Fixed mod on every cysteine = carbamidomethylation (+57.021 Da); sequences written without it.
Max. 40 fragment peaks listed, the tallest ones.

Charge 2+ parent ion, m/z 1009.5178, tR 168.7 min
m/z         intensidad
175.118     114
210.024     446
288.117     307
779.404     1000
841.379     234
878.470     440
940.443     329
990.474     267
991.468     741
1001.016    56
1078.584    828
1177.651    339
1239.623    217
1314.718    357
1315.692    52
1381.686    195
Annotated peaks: y1 175.118, y7 779.404, y8 878.470, y10 1078.584, y11 1177.651, y12 1314.718, b7 841.379, b8 940.443, b11 1239.623, prec-NH3²⁺ 1001.016
Top candidate: DLFEAQHVTVVPGSYLSR (highly likely)
Mods: none | Chemical formula: C91H140N24O28 | Theoretical neutral mass: 2017.0269 Da | Error: -2.9 ppm | Matched intensity: 66% | Bond coverage: 6 of 17 | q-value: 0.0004 | Protein: N-succinyl-L,L-diaminopimelate aminotransferase alternative (dapC, Q88MI3) | Position in protein: 344-361 | Organism: Pseudomonas putida | Precursor neutral mass: 2017.021 Da | Residues whose order the peaks leave open: D1-Q6, T9-V10, P12-S17

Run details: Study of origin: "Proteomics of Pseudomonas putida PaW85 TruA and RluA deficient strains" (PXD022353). Origin (species): Pseudomonas putida KT2440. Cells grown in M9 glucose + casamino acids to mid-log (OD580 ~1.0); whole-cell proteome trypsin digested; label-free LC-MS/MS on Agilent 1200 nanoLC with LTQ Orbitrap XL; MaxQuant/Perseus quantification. Conditions of this sample: strain: PaW85 (KT2440 isogenic); material: whole cells; genotype: rluA deletion; medium: M9 glucose + casamino acids; time: mid-log phase. The enzyme used for digestion was trypsin. Data were collected on LTQ Orbitrap XL.